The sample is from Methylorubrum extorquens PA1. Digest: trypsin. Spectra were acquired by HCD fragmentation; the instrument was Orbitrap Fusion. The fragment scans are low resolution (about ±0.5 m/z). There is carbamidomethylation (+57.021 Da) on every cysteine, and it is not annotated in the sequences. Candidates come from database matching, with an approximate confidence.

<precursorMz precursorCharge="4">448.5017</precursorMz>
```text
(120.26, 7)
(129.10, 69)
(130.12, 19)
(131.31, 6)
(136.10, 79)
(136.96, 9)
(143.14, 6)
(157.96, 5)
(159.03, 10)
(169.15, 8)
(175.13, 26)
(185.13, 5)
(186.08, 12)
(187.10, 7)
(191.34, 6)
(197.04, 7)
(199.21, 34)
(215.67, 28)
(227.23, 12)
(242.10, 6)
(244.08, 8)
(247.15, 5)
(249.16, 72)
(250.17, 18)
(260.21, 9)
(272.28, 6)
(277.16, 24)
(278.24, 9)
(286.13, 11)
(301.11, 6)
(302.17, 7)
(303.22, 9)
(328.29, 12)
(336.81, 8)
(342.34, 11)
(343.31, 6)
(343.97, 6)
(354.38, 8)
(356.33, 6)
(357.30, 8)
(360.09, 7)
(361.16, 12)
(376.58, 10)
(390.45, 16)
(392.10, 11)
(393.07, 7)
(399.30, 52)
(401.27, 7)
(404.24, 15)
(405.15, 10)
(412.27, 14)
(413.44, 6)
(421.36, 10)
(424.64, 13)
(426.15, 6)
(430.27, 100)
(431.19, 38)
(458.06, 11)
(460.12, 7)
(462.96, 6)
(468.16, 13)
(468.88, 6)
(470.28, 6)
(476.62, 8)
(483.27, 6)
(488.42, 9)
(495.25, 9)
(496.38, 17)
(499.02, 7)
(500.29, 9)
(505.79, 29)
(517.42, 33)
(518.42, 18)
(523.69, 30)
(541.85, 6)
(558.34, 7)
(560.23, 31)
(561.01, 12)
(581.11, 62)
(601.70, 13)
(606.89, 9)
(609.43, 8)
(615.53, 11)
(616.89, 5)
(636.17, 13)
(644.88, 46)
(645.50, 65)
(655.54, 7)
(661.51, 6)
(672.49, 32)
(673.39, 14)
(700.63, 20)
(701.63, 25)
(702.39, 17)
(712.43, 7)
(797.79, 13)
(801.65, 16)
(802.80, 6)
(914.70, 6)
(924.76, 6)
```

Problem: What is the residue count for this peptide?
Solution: 16 residues.

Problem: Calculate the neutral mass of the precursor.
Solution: By the relation M = (m/z − 1.00728) × 4, M is 1789.978 Da.

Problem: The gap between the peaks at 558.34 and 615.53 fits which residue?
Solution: A difference of 57.19 is observed; it matches glycine (G), residue mass 57.02.

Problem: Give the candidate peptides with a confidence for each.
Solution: {"IYLIKDMLEGGKPASR": "high"}

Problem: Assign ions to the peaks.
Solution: 136.10 imm(Y); 175.13 y1; 215.67 y4(2+); 249.16 a2; 277.16 b2; 401.27 y8(2+); 412.27 y4-18; 430.27 y4; 431.19 y4+i; 458.06 y9(2+); 468.16 y13(3+); 505.79 y14(3+); 523.69 y10(2+); 558.34 y5; 560.23 b9(2+) or y15(3+); 581.11 y11(2+); 615.53 y6; 644.88 y12(2+); 672.49 y7; 673.39 y7+i; 701.63 y13(2+); 914.70 y9